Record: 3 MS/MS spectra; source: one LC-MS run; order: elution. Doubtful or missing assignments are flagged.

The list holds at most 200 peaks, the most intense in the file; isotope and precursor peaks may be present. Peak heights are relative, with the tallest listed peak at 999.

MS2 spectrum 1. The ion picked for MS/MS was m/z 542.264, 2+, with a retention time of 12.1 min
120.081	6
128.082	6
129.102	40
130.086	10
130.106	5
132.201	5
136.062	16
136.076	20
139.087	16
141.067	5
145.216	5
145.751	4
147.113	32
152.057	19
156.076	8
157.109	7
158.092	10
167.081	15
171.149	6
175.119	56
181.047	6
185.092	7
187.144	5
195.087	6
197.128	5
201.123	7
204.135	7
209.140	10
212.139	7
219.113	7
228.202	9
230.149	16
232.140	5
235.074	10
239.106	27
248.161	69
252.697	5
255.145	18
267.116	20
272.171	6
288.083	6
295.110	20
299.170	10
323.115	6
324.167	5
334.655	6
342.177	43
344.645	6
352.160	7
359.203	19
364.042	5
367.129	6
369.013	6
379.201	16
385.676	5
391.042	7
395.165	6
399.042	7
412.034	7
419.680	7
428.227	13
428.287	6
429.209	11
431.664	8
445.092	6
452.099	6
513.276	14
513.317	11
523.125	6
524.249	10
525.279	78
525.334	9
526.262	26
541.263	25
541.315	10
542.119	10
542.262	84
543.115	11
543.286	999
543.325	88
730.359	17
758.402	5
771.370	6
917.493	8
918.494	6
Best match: unknown

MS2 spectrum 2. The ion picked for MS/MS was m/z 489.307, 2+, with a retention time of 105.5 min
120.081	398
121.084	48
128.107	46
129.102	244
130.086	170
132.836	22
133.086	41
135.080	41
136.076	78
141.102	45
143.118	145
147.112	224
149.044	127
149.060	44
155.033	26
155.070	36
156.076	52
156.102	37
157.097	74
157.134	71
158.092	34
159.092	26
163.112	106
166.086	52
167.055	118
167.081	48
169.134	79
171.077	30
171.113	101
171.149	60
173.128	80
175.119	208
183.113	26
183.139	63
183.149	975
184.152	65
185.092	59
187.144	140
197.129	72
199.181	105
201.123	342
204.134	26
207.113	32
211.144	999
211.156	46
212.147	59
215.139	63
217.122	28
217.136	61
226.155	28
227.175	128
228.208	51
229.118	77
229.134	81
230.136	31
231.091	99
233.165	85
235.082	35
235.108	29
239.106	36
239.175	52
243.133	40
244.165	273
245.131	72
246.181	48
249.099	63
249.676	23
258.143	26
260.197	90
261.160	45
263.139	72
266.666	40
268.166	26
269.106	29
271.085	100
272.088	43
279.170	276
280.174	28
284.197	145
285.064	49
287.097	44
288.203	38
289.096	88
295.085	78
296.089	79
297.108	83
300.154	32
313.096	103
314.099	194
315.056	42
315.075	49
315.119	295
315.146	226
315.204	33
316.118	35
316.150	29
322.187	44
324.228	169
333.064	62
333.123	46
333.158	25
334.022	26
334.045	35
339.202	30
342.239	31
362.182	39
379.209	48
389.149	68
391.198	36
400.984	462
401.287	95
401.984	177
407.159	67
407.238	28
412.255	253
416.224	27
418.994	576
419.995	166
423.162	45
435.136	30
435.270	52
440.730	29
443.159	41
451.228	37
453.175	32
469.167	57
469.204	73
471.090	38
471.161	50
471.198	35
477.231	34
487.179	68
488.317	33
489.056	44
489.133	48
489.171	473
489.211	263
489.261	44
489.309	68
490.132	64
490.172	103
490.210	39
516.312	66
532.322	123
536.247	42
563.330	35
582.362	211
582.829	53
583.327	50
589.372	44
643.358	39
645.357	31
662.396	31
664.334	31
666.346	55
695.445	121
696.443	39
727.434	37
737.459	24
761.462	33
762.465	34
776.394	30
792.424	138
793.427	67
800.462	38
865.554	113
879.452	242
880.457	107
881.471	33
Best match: no confident match
Some peaks fit a peptide that may have been co-isolated: LGLLGLPAPK [z=2] - y_1 147.11, b_2 171.11, y_2 244.17, b_3 284.20, y_3 315.20, y_4 412.26, y_6 582.36, y_7 695.45, y_9 865.55

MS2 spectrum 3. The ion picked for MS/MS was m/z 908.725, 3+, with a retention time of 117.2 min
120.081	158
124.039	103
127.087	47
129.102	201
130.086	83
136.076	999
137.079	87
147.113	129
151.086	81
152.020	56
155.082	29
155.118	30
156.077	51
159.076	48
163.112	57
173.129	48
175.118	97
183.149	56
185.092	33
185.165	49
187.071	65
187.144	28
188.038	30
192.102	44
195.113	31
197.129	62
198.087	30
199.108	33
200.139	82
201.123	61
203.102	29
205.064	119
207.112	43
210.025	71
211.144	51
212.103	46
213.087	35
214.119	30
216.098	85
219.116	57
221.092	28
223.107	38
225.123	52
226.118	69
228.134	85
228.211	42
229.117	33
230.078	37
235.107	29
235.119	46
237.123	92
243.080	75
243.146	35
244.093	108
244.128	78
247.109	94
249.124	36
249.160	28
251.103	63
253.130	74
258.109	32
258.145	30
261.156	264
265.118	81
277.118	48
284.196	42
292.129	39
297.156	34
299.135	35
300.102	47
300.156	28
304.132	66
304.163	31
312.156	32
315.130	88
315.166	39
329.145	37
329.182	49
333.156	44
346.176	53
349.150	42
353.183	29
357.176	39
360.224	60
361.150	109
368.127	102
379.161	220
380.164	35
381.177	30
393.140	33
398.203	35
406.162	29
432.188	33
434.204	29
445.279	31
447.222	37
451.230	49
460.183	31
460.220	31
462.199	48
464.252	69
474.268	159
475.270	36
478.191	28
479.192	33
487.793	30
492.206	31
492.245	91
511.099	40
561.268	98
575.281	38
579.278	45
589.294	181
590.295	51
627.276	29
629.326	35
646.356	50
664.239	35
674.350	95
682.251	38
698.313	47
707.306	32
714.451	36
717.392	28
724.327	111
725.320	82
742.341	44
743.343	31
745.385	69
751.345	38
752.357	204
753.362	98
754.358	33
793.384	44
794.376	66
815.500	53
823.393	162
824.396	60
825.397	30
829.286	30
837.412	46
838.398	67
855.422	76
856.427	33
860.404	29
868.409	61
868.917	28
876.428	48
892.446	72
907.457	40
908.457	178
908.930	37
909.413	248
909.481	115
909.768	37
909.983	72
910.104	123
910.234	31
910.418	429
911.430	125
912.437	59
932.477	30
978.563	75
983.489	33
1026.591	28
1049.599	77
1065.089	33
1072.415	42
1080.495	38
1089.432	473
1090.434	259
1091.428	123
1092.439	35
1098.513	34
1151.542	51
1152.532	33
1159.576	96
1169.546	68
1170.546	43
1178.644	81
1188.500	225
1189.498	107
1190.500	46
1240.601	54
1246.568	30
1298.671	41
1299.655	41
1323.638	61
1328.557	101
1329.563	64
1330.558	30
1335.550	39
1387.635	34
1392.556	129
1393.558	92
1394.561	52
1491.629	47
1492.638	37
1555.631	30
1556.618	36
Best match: none found

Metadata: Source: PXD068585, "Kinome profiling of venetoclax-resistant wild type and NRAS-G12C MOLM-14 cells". The sample analysed here came from Homo sapiens. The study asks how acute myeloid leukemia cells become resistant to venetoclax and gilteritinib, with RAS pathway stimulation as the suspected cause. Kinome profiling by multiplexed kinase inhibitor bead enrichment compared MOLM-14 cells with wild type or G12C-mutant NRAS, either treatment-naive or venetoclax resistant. The enzyme used for digestion was trypsin. Spectra were recorded on Q Exactive HF using HCD fragmentation.